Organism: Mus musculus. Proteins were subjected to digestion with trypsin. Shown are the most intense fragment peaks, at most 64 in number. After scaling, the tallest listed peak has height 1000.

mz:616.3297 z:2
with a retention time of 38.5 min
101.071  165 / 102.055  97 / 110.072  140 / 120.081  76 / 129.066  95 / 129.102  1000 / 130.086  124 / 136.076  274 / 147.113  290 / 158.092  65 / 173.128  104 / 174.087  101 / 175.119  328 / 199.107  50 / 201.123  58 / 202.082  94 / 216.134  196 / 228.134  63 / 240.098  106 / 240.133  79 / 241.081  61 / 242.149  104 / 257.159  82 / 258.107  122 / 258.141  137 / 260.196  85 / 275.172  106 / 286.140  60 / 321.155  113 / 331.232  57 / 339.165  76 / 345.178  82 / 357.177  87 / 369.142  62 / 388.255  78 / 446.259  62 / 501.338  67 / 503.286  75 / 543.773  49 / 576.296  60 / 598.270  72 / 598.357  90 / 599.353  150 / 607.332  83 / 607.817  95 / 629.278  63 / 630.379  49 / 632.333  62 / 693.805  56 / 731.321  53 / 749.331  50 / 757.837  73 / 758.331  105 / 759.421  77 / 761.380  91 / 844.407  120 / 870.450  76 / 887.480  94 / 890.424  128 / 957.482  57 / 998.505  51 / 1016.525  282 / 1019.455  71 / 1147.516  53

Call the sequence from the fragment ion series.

The precursor is at m/z 616.3297, its charge is 2+, and its neutral mass is 1230.645 Da.

y series read C-terminus first; origin at water plus a proton (19.018):
y1 147.113: +128.095 = K
y2 275.172: +128.059 = Q
y3 388.255: +113.083 = L/I
y4 501.338: +113.083 = L/I
y5 630.379: +129.041 = E
y6 759.421: +129.042 = E
y7 887.480: +128.059 = Q
y8 1016.525: +129.045 = E
Final y -> MH+: 215.13 = perhaps K + S (order unknown)

b ions in order from the N-terminus, measured from a proton (1.007):
b2 216.134: +215.127 = perhaps K + S (order unknown)
b3 345.178: +129.044 = E
b? 731.321: +386.143 = residues not identified by this step
b? 844.407: +113.086 = L/I
b? 957.482: +113.075 = L/I
From the last b ion up to MH+ less water: 256.16 = perhaps K + Q (order unknown)

What the steps support is [215.127]EQEELLQK; they leave the rest open. Any L could be I.

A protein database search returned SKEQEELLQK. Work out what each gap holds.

The gap of 215.127 is SK, calculated 215.127.
Calculated mass 1230.646 Da; observed 1230.645 Da.

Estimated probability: 99%
Identified fragments:
129.102: y_1-H2O
147.113: y_1
1016.525: y_8
216.134: b_2
101.071: immonium Q
258.141: y_2-NH3
130.086: y_1-NH3
844.407: b_7
275.172: y_2
102.055: immonium E
607.817: precursor-NH3(2+)
887.480: y_7
607.332: precursor-H2O(2+)
345.178: b_3
257.159: y_2-H2O
388.255: y_3
759.421: y_6
870.450: y_7-NH3
501.338: y_4
957.482: b_8
731.321: b_6
998.505: y_8-H2O
199.107: b_2-NH3
630.379: y_5